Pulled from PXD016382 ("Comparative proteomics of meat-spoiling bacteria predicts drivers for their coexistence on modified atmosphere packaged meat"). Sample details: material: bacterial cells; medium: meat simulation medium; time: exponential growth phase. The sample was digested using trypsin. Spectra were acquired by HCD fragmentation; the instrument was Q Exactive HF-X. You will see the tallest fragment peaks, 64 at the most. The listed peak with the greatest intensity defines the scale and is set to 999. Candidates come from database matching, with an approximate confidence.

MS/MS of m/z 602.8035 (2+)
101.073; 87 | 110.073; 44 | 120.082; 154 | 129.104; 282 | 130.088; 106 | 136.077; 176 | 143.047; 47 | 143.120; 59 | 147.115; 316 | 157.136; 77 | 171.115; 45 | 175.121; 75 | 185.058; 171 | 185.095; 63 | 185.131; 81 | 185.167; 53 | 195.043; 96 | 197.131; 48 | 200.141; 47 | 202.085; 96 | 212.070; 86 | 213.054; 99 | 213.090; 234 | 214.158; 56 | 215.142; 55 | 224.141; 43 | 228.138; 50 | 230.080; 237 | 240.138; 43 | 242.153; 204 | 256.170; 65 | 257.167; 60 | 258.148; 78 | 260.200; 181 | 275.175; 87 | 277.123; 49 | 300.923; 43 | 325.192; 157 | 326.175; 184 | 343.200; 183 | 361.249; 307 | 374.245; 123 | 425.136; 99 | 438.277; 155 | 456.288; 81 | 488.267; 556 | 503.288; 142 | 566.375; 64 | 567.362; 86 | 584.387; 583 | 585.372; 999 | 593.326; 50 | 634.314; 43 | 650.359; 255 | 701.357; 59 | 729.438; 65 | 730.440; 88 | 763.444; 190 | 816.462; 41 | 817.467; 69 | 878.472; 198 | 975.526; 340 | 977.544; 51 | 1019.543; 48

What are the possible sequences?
{"DNPDLFEVQK": "99%"}

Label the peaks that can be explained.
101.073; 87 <imm. Q> | 110.073; 44 <?> | 120.082; 154 <imm. F> | 129.104; 282 <y1-H2O> | 130.088; 106 <y1-NH3> | 136.077; 176 <?> | 143.047; 47 <?> | 143.120; 59 <?> | 147.115; 316 <y1> | 157.136; 77 <?> | 171.115; 45 <?> | 175.121; 75 <?> | 185.058; 171 <?> | 185.095; 63 <?> | 185.131; 81 <?> | 185.167; 53 <?> | 195.043; 96 <?> | 197.131; 48 <?> | 200.141; 47 <?> | 202.085; 96 <a2> | 212.070; 86 <b2-H2O> | 213.054; 99 <b2-NH3> | 213.090; 234 <?> | 214.158; 56 <?> | 215.142; 55 <?> | 224.141; 43 <?> | 228.138; 50 <?> | 230.080; 237 <b2> | 240.138; 43 <?> | 242.153; 204 <?> | 256.170; 65 <?> | 257.167; 60 <?> | 258.148; 78 <y2-NH3> | 260.200; 181 <?> | 275.175; 87 <y2> | 277.123; 49 <?> | 300.923; 43 <?> | 325.192; 157 <?> | 326.175; 184 <internal PDL> | 343.200; 183 <?> | 361.249; 307 <?> | 374.245; 123 <y3> | 425.136; 99 <b4-NH3> | 438.277; 155 <?> | 456.288; 81 <?> | 488.267; 556 <y8++> | 503.288; 142 <y4> | 566.375; 64 <?> | 567.362; 86 <?> | 584.387; 583 <?> | 585.372; 999 <?> | 593.326; 50 <?> | 634.314; 43 <?> | 650.359; 255 <y5> | 701.357; 59 <internal PDLFEV> | 729.438; 65 <?> | 730.440; 88 <?> | 763.444; 190 <y6> | 816.462; 41 <?> | 817.467; 69 <?> | 878.472; 198 <y7> | 975.526; 340 <y8> | 977.544; 51 <?> | 1019.543; 48 <?>

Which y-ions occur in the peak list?
y1, y2, y3, y4, y5, y6, y7 and y8.

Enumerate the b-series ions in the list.
b2.

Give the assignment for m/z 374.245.
mz=374.245; ion=y3; description=the last 3 residues (VQK), charge 1+